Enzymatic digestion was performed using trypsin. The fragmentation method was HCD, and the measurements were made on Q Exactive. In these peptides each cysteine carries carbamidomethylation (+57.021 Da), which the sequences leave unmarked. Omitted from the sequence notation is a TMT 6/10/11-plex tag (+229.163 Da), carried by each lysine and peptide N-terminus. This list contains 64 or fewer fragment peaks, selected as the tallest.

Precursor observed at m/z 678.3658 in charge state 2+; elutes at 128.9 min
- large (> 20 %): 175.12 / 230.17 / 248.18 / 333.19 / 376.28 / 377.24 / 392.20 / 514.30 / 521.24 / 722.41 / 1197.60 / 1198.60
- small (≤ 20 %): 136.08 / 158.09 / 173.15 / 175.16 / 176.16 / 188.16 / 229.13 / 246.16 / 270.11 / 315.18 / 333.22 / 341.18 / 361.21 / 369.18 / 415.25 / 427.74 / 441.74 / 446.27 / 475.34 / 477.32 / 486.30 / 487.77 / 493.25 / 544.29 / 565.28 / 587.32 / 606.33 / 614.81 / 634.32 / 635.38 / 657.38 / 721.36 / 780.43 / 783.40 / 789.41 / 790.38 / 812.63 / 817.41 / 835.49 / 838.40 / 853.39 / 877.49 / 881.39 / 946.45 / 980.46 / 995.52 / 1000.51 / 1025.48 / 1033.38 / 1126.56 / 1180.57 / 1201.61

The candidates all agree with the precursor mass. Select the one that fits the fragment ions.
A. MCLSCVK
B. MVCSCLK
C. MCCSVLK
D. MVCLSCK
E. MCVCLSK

MCLSCVK, listed as A.

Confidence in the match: near certain, 99%
Assigned peaks: tag ion (230.17), a1+ (333.22), b1+ (361.21), y1+ (376.28), y2+ (475.34), a2+ (493.25), b2+ (521.24), a3+ (606.33), b3+ (634.32), y3+ (635.38), b4+ (721.36), y4+ (722.41), y5+ (835.49), a5+ (853.39), b5+ (881.39), b6+ (980.46), y6+ (995.52)